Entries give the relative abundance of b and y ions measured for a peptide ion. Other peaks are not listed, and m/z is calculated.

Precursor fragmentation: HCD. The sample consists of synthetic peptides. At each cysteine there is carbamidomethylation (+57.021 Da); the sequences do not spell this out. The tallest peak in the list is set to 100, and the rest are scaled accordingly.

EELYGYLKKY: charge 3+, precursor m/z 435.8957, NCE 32
182.081 Th / 25 = y1
259.092 Th / 7 = b2
276.181 Th / 4 = y4²⁺
310.176 Th / 50 = y2
357.713 Th / 21 = y5²⁺
372.177 Th / 1 = b3
386.224 Th / 84 = y6²⁺
438.271 Th / 38 = y3
467.755 Th / 100 = y7²⁺
524.297 Th / 15 = y8²⁺
551.355 Th / 36 = y4
588.819 Th / 1 = y9²⁺
714.419 Th / 13 = y5
771.440 Th / 63 = y6
934.503 Th / 15 = y7

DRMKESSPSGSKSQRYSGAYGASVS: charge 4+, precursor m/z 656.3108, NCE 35
106.050 Th / 81 = y1
205.118 Th / 39 = y2
272.135 Th / 7 = b2
374.176 Th / 4 = b6²⁺
403.176 Th / 9 = b3
417.692 Th / 12 = b7²⁺
420.209 Th / 4 = y5
466.219 Th / 10 = b8²⁺
509.735 Th / 11 = b9²⁺
531.271 Th / 10 = b4
538.245 Th / 7 = b10²⁺
581.761 Th / 5 = b11²⁺
608.960 Th / 5 = b16³⁺
637.971 Th / 6 = b17³⁺
645.809 Th / 20 = b12²⁺
656.978 Th / 35 = b18³⁺
660.313 Th / 10 = b5
680.657 Th / 70 = b19³⁺
689.325 Th / 9 = b13²⁺
735.011 Th / 49 = b20³⁺
747.345 Th / 5 = b6
753.354 Th / 7 = b14²⁺
754.019 Th / 100 = b21³⁺
777.698 Th / 64 = b22³⁺
784.369 Th / 12 = y23³⁺
806.708 Th / 27 = b23³⁺
831.405 Th / 6 = b15²⁺
834.377 Th / 17 = b7
1020.482 Th / 34 = b19²⁺
1102.013 Th / 6 = b20²⁺
1130.524 Th / 14 = b21²⁺
1166.043 Th / 7 = b22²⁺

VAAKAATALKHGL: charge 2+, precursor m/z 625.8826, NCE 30
171.113 Th / 24 = b2
242.150 Th / 17 = b3
326.182 Th / 83 = y3
370.245 Th / 18 = b4
441.282 Th / 36 = b5
454.277 Th / 16 = y4
505.311 Th / 44 = y10²⁺
512.319 Th / 21 = b6
531.825 Th / 42 = b11²⁺
540.830 Th / 100 = y11²⁺
739.446 Th / 23 = y7
810.483 Th / 48 = y8
881.520 Th / 82 = y9
925.583 Th / 25 = b10

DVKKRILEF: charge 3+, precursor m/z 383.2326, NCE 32
166.086 Th / 100 = y1
215.103 Th / 8 = b2
314.200 Th / 12 = b5²⁺
427.285 Th / 19 = b7²⁺
467.298 Th / 7 = y7²⁺
491.806 Th / 21 = b8²⁺
516.832 Th / 2 = y8²⁺
627.394 Th / 6 = b5
677.398 Th / 3 = y5
805.493 Th / 3 = y6
853.562 Th / 3 = b7

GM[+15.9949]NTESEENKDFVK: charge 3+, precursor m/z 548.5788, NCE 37
147.113 Th / 100 = y1
205.064 Th / 50 = b2
246.181 Th / 31 = y2
319.107 Th / 4 = b3
375.711 Th / 18 = y6²⁺
393.250 Th / 41 = y3
508.277 Th / 39 = y4
548.269 Th / 40 = y9²⁺
612.791 Th / 13 = y10²⁺
636.372 Th / 27 = y5
663.315 Th / 19 = y11²⁺
720.336 Th / 14 = y12²⁺
750.414 Th / 38 = y6
879.457 Th / 35 = y7
1008.500 Th / 21 = y8
1095.532 Th / 58 = y9
1224.574 Th / 19 = y10

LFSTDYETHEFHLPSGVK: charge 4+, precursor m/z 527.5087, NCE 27
147.113 Th / 7 = y1
244.147 Th / 4 = y5²⁺
261.160 Th / 29 = b2
300.689 Th / 2 = y6²⁺
303.203 Th / 2 = y3
348.192 Th / 2 = b3
369.219 Th / 3 = y7²⁺
390.235 Th / 2 = y4
417.888 Th / 2 = y11³⁺
442.753 Th / 5 = y8²⁺
487.287 Th / 36 = y5
507.274 Th / 3 = y9²⁺
515.256 Th / 6 = y13³⁺
553.599 Th / 10 = y14³⁺
575.804 Th / 6 = y10²⁺
587.281 Th / 24 = y15³⁺
600.372 Th / 8 = y6
616.292 Th / 100 = y16³⁺
626.328 Th / 15 = y11²⁺
654.307 Th / 3 = b17³⁺
665.315 Th / 27 = y17³⁺
690.849 Th / 13 = y12²⁺
737.430 Th / 2 = y7
754.328 Th / 5 = b12²⁺
772.381 Th / 25 = y13²⁺
829.894 Th / 45 = y14²⁺
880.418 Th / 17 = y15²⁺
884.499 Th / 3 = y8
923.934 Th / 8 = y16²⁺

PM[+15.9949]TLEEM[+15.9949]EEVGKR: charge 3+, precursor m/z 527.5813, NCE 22
175.119 Th / 8 = y1
230.156 Th / 6 = y4²⁺
245.095 Th / 30 = b2
294.677 Th / 10 = y5²⁺
346.143 Th / 6 = b3
359.198 Th / 6 = y6²⁺
360.235 Th / 22 = y3
459.227 Th / 7 = b4
459.304 Th / 25 = y4
561.758 Th / 14 = y9²⁺
618.300 Th / 16 = y10²⁺
668.824 Th / 100 = y11²⁺
717.312 Th / 6 = b6
717.389 Th / 15 = y6
742.342 Th / 31 = y12²⁺
864.348 Th / 5 = b7
993.390 Th / 5 = b8
1122.433 Th / 5 = b9

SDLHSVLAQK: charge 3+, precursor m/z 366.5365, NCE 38
147.113 Th / 100 = y1
203.066 Th / 23 = b2
227.108 Th / 4 = b4²⁺
275.171 Th / 35 = y2
316.150 Th / 4 = b3
346.208 Th / 80 = y3
391.730 Th / 16 = y7²⁺
453.209 Th / 69 = b4
459.293 Th / 33 = y4
540.241 Th / 22 = b5
558.361 Th / 9 = y5
639.310 Th / 4 = b6
645.393 Th / 27 = y6

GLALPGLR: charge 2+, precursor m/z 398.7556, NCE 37
171.113 Th / 77 = b2
175.119 Th / 42 = y1
221.642 Th / 16 = y4²⁺
242.150 Th / 33 = b3
345.224 Th / 16 = y3
442.277 Th / 100 = y4
555.361 Th / 10 = y5
626.398 Th / 38 = y6

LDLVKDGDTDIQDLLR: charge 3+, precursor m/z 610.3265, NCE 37
175.119 Th / 66 = y1
229.118 Th / 75 = b2
288.203 Th / 29 = y2
342.202 Th / 40 = b3
401.287 Th / 60 = y3
516.314 Th / 78 = y4
644.373 Th / 100 = y5
684.393 Th / 10 = b6
694.854 Th / 16 = y12²⁺
757.457 Th / 30 = y6
872.484 Th / 15 = y7
1072.516 Th / 37 = b10
1260.607 Th / 33 = y11

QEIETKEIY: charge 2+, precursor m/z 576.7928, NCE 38
182.081 Th / 100 = y1
258.108 Th / 45 = b2
295.165 Th / 20 = y2
327.179 Th / 2 = y5²⁺
371.193 Th / 9 = b3
424.208 Th / 3 = y3
486.256 Th / 3 = b8²⁺
500.235 Th / 4 = b4
552.303 Th / 17 = y4
653.350 Th / 13 = y5
729.378 Th / 2 = b6
782.393 Th / 7 = y6
858.420 Th / 4 = b7
895.477 Th / 2 = y7

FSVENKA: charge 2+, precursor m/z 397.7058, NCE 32
218.150 Th / 87 = y2
235.108 Th / 63 = b2
280.656 Th / 6 = y5²⁺
332.193 Th / 100 = y3
461.235 Th / 62 = y4
560.304 Th / 56 = y5
647.336 Th / 77 = y6

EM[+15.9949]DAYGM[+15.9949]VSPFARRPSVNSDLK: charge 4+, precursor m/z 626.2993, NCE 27
147.113 Th / 6 = y1
260.197 Th / 26 = y2
277.085 Th / 2 = b2
463.149 Th / 1 = b4
496.276 Th / 1 = y13³⁺
525.286 Th / 3 = y14³⁺
558.309 Th / 2 = y15³⁺
586.331 Th / 1 = y10²⁺
607.321 Th / 3 = y16³⁺
626.328 Th / 100 = y17³⁺
680.683 Th / 38 = y18³⁺
704.362 Th / 12 = y19³⁺
742.704 Th / 30 = y20³⁺
791.716 Th / 1 = y21³⁺
859.452 Th / 4 = y8
938.989 Th / 1 = y17²⁺